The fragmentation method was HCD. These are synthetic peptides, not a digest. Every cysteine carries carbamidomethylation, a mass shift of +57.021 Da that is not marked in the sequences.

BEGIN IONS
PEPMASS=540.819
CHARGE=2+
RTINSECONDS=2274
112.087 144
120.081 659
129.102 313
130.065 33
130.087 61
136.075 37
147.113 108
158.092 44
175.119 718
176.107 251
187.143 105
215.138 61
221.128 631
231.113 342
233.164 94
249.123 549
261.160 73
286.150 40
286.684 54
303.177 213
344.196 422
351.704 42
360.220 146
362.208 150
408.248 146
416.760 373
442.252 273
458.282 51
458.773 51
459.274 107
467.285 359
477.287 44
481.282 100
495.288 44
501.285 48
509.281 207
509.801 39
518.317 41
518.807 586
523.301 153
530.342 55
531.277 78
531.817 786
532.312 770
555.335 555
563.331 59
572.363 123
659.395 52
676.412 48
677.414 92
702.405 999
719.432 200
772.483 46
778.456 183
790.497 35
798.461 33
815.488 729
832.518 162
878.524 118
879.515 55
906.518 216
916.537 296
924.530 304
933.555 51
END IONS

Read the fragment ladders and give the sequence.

Neutral mass 1079.623 Da (precursor m/z 540.819, 2+).

y ions in order from the C-terminus, measured from water plus a proton (19.018):
y1 175.119: +156.101 = R
y2 303.177: +128.058 = Q
y3 459.274: +156.097 = R
y4 572.363: +113.089 = L/I
y5 719.432: +147.069 = F
y6 832.518: +113.086 = L/I
y7 933.555: +101.037 = T
Subtract the last y ion from the whole peptide (MH+): 147.08 = F

b-ion ladder, read starting at the N-terminus, from a single proton (1.007):
b2 249.123: +248.116 = possibly F + T (order not shown)
b3 362.208: +113.085 = L/I
b4 509.281: +147.073 = F
b6 778.456: +269.175 = possibly L/I + R (order not shown)
b7 906.518: +128.062 = Q
The last b ion falls 156.10 short of MH+ minus water, which corresponds to R

matched_peptide = FTLFIRQR; calculated_mass = 1079.624 Da. These steps cannot tell L from I.

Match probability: 0.99
Labelled peaks: 702.405 [y5-NH3], 531.817 [precursor-H2O^2], 815.488 [y6-NH3], 175.119 [y1], 120.081 [imm F], 221.128 [a2], 555.335 [y4-NH3], 249.123 [b2], 344.196 [b3-H2O], 416.760 [y6^2], 467.285 [y7^2], 231.113 [b2-H2O], 916.537 [y7-NH3], 442.252 [y3-NH3], 906.518 [b7], 303.177 [y2], 509.281 [b4], 719.432 [y5], 778.456 [b6], 832.518 [y6], 362.208 [b3], 408.248 [y6-NH3^2], 360.220 [y5^2], 112.087 [imm R-NH3], 572.363 [y4], 878.524 [a7], 459.274 [y3], 187.143 [int(TL-CO)], 481.282 [a4], 233.164 [int(LF-CO)], 261.160 [int(LF)], 215.138 [int(TL)], 530.342 [int(LFIR)], 286.684 [y4^2], 458.773 [y7-NH3^2], 933.555 [y7], 458.282 [y7-H2O^2], 158.092 [y1-NH3], 351.704 [y5-NH3^2], 286.150 [y2-NH3]